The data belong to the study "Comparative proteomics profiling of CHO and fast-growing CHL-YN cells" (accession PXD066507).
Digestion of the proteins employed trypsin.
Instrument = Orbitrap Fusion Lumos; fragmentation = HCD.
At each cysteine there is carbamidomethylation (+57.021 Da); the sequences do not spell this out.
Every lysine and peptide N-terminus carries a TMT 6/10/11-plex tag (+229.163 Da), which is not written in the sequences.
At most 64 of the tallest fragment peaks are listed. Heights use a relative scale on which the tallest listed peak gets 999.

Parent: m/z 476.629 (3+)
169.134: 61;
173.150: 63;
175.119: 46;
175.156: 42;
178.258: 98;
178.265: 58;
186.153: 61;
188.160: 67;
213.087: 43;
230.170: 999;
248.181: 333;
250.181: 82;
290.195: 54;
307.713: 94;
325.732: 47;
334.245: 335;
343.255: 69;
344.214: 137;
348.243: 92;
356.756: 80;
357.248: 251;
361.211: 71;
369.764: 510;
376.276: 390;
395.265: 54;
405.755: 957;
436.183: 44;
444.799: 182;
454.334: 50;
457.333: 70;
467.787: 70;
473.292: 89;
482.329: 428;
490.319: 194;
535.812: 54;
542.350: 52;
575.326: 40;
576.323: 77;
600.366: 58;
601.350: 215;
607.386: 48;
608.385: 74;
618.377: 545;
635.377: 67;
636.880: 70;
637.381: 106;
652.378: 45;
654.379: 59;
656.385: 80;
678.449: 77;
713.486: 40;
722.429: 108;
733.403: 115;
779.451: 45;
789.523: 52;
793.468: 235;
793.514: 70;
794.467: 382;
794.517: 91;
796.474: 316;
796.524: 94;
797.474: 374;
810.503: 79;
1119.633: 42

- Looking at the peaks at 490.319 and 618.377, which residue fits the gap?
  Delta = 128.058; match: glutamine (Q) (residue mass 128.059).

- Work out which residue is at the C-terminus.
  Residue: lysine (K).

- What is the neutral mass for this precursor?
  Neutral mass: 1426.865 Da; formula: (m/z − 1.00728) × 3.

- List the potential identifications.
  LRPVN[+0.9840]QNK (prob. 99%)

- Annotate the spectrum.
  230.17: intact tag; 405.76: b5 2+; 618.38: y3; 482.33: b2-NH3; 376.28: y1; 601.35: y3-NH3; 490.32: y2; 733.40: y4; 348.24: b4 2+; 473.29: y2-NH3; 250.18: b2 2+; 810.50: b5; 678.45: b4-NH3; 343.26: b1; 600.37: y3-H2O; 290.20: b3-NH3 2+

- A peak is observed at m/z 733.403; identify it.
  It is y4 at m/z 733.403: the last 4 residues (NQNK), charge 1+.